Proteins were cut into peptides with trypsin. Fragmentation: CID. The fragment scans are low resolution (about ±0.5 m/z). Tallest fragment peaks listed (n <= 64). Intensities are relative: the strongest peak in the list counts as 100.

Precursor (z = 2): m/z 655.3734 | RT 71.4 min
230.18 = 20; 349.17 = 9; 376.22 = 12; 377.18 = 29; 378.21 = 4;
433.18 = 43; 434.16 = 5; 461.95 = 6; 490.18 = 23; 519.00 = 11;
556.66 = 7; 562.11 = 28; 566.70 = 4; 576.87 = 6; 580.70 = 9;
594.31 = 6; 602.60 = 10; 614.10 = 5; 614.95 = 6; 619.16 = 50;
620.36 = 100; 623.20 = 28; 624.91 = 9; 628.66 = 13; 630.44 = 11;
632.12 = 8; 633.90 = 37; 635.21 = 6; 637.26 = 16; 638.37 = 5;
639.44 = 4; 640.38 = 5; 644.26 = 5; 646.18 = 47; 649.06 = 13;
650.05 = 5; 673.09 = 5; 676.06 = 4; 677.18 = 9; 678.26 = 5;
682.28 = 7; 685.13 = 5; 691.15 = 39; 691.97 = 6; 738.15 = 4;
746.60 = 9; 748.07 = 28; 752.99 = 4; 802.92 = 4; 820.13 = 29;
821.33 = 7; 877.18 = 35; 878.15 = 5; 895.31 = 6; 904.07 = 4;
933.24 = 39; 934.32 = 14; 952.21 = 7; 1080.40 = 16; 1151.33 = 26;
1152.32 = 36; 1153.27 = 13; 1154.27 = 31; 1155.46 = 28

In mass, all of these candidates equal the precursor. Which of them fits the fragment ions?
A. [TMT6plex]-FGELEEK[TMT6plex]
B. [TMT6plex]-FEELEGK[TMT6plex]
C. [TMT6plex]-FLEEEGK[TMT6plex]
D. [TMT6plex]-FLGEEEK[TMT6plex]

Answer: C
b and y ions matched: 7 for A, 9 for B, 11 for C and 8 for D.

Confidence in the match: 0.99
Interpreted peaks:
349.17,a1
376.22,y1
377.18,b1
378.21,b1+i
433.18,y2
434.16,y2+i
490.18,b2
562.11,y3
619.16,b3
646.18,precursor-H2O²⁺
673.09,y4-H2O
691.15,y4
691.97,y4+i
748.07,b4
820.13,y5
877.18,b5
878.15,b5+i
933.24,y6